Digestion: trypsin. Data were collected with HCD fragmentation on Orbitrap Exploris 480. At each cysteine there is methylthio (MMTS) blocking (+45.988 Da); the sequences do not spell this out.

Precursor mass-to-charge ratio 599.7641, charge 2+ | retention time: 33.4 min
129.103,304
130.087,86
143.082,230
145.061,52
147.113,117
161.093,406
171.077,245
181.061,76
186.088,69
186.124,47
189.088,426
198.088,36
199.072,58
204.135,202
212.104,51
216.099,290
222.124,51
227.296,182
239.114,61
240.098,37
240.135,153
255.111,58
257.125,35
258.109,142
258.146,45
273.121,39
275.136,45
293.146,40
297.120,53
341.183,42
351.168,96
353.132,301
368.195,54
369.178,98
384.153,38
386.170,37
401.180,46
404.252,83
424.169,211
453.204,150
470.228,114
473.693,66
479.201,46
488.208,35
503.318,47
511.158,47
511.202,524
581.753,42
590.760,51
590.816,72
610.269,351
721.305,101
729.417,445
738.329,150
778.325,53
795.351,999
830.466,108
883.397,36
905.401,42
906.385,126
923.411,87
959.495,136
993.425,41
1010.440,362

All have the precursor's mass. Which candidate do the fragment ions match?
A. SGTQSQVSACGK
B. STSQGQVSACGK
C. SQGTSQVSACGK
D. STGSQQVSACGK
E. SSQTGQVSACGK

Answer: B
Looking at matched b and y ions, we get 8 for A, 11 for B, 9 for C, 9 for D and 8 for E.

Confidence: near certain, 99%
Fragment ions: y1-H2O = 129.103, y1-NH3 = 130.087, y1 = 147.113, a2 = 161.093, b2-H2O = 171.077, internal-QG = 186.088, y2-H2O = 186.124, b2 = 189.088, internal-SQ-H2O = 198.088, y2 = 204.135, internal-SQ = 216.099, internal-VSA-H2O = 240.135, internal-SQG-H2O = 255.111, b3-H2O = 258.109, internal-VSA = 258.146, internal-SQG = 273.121, y3 = 353.132, b4-H2O = 386.170, internal-SQGQ = 401.180, y4 = 424.169, y9-H2O²⁺ = 453.204, y5 = 511.202, parent-H2O²⁺ = 590.760, y6 = 610.269, y7-NH3 = 721.305, y7 = 738.329, y8-NH3 = 778.325, y8 = 795.351, y9-H2O = 905.401, y9-NH3 = 906.385, y9 = 923.411, y10 = 1010.440